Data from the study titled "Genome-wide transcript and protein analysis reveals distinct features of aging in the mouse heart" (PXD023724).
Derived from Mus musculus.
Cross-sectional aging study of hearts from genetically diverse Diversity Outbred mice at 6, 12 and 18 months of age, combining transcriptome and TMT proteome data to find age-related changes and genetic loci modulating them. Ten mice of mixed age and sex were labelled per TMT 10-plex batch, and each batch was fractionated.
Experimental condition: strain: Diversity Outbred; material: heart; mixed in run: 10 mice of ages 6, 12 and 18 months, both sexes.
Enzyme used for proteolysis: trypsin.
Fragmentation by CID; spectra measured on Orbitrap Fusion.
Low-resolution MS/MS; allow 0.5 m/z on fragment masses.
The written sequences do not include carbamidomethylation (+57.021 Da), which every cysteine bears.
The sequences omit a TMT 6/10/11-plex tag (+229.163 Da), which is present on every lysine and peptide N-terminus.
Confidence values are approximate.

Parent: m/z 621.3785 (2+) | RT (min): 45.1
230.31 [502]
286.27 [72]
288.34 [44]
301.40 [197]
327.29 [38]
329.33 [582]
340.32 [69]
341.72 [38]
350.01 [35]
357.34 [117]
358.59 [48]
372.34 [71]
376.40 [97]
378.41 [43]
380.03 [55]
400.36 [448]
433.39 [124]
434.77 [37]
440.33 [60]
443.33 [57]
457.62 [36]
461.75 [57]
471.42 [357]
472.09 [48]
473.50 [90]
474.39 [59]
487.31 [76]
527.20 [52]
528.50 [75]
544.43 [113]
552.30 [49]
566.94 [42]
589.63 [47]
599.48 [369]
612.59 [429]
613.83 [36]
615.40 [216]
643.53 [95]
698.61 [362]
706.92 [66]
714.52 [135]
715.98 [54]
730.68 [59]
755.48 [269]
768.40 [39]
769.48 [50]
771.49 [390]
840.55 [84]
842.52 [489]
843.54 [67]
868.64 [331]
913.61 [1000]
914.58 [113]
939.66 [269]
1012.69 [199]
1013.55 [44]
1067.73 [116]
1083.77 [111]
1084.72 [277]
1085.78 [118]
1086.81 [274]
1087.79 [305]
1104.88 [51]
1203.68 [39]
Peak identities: {"y(4)": 487.31, "y(5) +G": 544.43, "y(6) +V": 643.53, "y(7) +A": 714.52, "y(8) +G": 771.49, "y(9) +A": 842.52, "y(10) +A": 913.61, "b(1) +V": 329.33, "b(2) +A": 400.36, "b(3) +A": 471.42, "b(4) +G": 528.50, "b(5) +A": 599.48, "b(6) +V": 698.61, "b(7) +G": 755.48, "b(8) +L": 868.64, "b(9) +A": 939.66, "b(10) +Q": 1067.73, "y(2)-NH3": 286.27, "y(3)-NH3": 357.34, "a(1)": 301.40, "a(2)": 372.34, "a(3)": 443.33, "parent-H2O^2": 612.59, "y(9) isotope": 843.54, "y(10) isotope": 914.58}
Candidate sequences: {"VAAGAVGLAQR": "99%"}
Intensity explained: 64%
Bonds covered: 10 of 10
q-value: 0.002
Source protein: Medium-chain specific acyl-CoA dehydrogenase, mitochondrial (Acadm, P45952)
Protein positions: 284-294
Neutral mass: 1240.742 Da
Cleavage: one end was not made by the enzyme